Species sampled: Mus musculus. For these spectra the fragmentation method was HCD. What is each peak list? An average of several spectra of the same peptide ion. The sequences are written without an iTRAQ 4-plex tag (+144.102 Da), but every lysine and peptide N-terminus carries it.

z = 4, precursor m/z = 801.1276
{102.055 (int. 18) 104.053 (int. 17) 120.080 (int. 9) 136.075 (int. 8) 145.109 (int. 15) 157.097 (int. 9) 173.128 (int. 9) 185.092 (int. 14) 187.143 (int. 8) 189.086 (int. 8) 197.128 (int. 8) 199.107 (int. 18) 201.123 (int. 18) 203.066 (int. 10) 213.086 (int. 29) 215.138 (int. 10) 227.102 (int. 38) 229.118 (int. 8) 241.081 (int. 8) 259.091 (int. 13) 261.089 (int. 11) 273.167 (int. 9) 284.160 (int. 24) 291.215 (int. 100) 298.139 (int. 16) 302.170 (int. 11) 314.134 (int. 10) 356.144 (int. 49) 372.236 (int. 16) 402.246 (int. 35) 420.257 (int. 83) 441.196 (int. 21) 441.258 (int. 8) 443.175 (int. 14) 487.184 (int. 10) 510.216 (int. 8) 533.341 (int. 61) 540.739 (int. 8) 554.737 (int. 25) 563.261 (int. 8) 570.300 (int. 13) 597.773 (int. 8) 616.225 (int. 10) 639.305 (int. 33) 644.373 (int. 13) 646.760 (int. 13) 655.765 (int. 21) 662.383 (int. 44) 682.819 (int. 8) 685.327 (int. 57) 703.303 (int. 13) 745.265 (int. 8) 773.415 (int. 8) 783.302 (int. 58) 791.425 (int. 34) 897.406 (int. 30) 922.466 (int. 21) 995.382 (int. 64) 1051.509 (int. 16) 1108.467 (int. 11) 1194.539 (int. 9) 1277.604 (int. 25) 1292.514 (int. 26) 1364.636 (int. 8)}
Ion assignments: y1+ +K = 291.215 | y2+ +E = 420.257 | y3+ +L = 533.341 | y4+ +E = 662.383 | y5+ +E = 791.425 | y6+ +M = 922.466 | y7+ +E = 1051.509 | y9+ +PE = 1277.604 | y9++ = 639.305 | y10+ +S = 1364.636 | y10++ = 682.819 | b1+ +Q = 273.167 | b2+ +V = 372.236 | b5+ +S[Phospho]ED = 783.302 | b7+ +PD = 995.382 | b8+ +I = 1108.467 | y2-H2O+ = 402.246 | y4-H2O+ = 644.373 | y5-H2O+ = 773.415 | b3-H3PO4+ = 441.258 | b4-H3PO4+ = 570.300 | b5-H3PO4+ = 685.327 | b7-H3PO4+ = 897.406 | b10-H2O+ = 1292.514 | int SP-CO = 157.097 | int SL-CO = 173.128 | int SP = 185.092 | int TL-CO = 187.143 | int ST = 189.086 | int TL-H2O = 197.128 | int PE-CO = 199.107 | int SL = 201.123 | int DS = 203.066 | int DP = 213.086 | int TL = 215.138 | int PE = 227.102 | int DI = 229.118 | int EE-H2O = 241.081 | int EE = 259.091 | int EM = 261.089 | int LST-H2O = 284.160 | int LST = 302.170 | int SPE = 314.134 | int PEE = 356.144 | int DPDI = 441.196 | int SPEE = 443.175 | int PEEM = 487.184 | int PEEME = 616.225 | int PEEMEE = 745.265 | imm. E = 102.055 | imm. M = 104.053 | cleaved tag = 145.109
Ranked matches: {"QVS[Phospho]EDPDIDSLLSTLSPEEMEELEK": "99%"}
Modifications: phosphorylation on S3
Formula: C127[13C]6H218N29[15N]2O55PS
Calculated monoisotopic mass: 3200.4815 Da
Intensity explained: 89%
Source protein: Leiomodin-1 (Lmod1, Q8BVA4)
Protein positions: 10-34
Taxon: Mus musculus